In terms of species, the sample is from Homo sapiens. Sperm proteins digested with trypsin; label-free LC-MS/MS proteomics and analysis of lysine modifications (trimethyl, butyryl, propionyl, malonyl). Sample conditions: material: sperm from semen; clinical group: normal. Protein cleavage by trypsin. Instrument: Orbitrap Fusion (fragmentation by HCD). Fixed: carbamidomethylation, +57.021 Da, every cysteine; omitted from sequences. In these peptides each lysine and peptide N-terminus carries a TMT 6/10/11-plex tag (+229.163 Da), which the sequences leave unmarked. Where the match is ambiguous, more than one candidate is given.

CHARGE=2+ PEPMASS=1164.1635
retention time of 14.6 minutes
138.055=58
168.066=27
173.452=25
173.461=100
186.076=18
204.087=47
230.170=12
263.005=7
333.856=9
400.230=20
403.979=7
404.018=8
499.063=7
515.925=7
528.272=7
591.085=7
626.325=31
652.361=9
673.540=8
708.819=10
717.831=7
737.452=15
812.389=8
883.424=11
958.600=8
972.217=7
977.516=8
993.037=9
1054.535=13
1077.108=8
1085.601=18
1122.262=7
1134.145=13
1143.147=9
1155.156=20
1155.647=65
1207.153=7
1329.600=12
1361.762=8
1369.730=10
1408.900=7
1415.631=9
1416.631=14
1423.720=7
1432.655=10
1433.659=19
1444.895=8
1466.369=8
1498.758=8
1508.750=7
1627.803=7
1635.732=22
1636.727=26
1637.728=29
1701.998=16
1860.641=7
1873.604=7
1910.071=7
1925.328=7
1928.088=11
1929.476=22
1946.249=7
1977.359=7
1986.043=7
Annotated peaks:
- tag ion, 230.170
- y3+, 400.230
- y5+, 626.325
- y7+, 883.424
- b4+, 958.600
- y12++, 993.037
- b12++, 1077.108
- parent-H2O++, 1155.156
- parent-NH3++, 1155.647
- y9+, 1369.730
- b6+, 1444.895
- y10+, 1498.758
- y11+, 1627.803
- b8+, 1701.998
- b10-H2O+, 1910.071
- b10+, 1928.088
What it could be:
1. LKEEKEQEPEPQR - 99%
PTMs: only the fixed ones
Chemical formula: C93[13C]12H174N23[15N]3O32
Theoretical neutral mass: 2326.3101 Da
Precursor error: +1.0 ppm
Cleavages seen: 8 of 12
Protein: Leucine-rich repeat-containing protein 23 (LRRC23, Q53EV4)
Residues: 322-334
Taxon: Homo sapiens
Measured neutral mass: 2326.312 Da